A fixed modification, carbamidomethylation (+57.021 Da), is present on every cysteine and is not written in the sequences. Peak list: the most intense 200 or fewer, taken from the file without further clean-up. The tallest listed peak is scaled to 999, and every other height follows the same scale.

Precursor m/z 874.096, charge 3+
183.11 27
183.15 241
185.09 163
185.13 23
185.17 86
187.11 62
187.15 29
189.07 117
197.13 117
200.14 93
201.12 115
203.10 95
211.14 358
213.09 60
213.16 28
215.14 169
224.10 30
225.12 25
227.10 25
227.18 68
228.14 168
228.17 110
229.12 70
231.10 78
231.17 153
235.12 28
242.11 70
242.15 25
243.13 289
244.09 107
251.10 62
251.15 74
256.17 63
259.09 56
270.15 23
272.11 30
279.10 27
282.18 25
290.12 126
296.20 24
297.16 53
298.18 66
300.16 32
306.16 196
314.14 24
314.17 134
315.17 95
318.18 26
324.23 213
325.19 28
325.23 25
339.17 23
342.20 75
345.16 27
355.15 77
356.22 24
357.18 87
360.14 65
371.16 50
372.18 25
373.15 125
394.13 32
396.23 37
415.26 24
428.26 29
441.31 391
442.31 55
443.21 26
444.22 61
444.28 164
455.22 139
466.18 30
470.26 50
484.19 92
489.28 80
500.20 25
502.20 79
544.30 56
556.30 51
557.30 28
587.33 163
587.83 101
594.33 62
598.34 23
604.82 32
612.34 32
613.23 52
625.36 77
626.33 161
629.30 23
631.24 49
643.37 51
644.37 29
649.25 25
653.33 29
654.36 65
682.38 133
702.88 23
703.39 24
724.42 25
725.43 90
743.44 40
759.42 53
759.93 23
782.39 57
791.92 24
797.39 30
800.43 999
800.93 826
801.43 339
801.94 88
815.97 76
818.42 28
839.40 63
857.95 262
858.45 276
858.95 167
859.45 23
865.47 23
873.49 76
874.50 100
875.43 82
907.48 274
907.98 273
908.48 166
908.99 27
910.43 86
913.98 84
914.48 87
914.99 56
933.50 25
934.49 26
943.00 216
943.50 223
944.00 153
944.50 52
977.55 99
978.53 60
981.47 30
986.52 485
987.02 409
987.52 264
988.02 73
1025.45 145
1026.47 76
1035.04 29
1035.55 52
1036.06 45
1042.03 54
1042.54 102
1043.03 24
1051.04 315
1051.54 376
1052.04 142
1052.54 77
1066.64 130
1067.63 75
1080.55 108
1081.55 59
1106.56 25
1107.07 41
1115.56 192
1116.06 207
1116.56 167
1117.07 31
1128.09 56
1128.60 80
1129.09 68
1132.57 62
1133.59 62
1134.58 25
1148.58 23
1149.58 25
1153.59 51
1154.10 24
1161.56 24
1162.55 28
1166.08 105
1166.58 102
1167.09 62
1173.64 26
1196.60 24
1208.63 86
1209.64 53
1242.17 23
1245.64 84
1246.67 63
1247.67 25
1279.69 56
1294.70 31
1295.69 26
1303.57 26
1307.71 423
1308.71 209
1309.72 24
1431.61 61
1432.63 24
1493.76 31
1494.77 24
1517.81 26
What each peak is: 306.16 is y2 +MR; 1173.64 is y9; 587.33 is y9^2+; 800.43 is y13^2+; 857.95 is y14^2+ +D; 907.48 is y15^2+ +V; 943.00 is y16^2+ +A; 986.52 is y17^2+ +S; 1051.04 is y18^2+ +E; 1115.56 is y19^2+ +E; 1166.08 is y20^2+ +T; 189.07 is b2 +MG; 290.12 is b3 +T; 649.25 is b6 +TEE; 791.92 is y13-NH3^2+; 934.49 is y16-NH3^2+; 1042.03 is y18-H2O^2+; 1106.56 is y19-H2O^2+; 272.11 is b3-H2O; 373.15 is b4-H2O; 502.20 is b5-H2O; 631.24 is b6-H2O; 342.20 is internal-DIL; 356.22 is internal-ILE; 360.14 is internal-TEE; 587.83 is y9^2+ iso1; 800.93 is y13^2+ iso1; 801.43 is y13^2+ iso2; 801.94 is y13^2+ iso3; 858.45 is y14^2+ iso1; 858.95 is y14^2+ iso2; 859.45 is y14^2+ iso3; 907.98 is y15^2+ iso1; 908.48 is y15^2+ iso2; 908.99 is y15^2+ iso3; 943.50 is y16^2+ iso1; 944.00 is y16^2+ iso2; 944.50 is y16^2+ iso3; 987.02 is y17^2+ iso1; 987.52 is y17^2+ iso2; 988.02 is y17^2+ iso3; 1042.54 is y18-H2O^2+ iso1; 1043.03 is y18-H2O^2+ iso2; 1051.54 is y18^2+ iso1; 1052.04 is y18^2+ iso2; 1052.54 is y18^2+ iso3; 1116.06 is y19^2+ iso1; 1116.56 is y19^2+ iso2; 1117.07 is y19^2+ iso3; 1166.58 is y20^2+ iso1; 1167.09 is y20^2+ iso2
Matches:
* MGTTEESAVDPLTDILELRNEMR (99%)
Mods: none
Chemical formula: C108H182N30O41S2
Monoisotopic mass: 2619.2520 Da
Intensity explained: 46%
Backbone bonds with an ion: 11 of 22
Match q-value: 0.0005

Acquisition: Taxon: Nematostella vectensis. Sample details: material: whole polyps (3 females pooled); strain: North Carolina population; treatment: control (20 °C, normal conditions). enzyme=trypsin. Instrument = Q Exactive; fragmentation = HCD.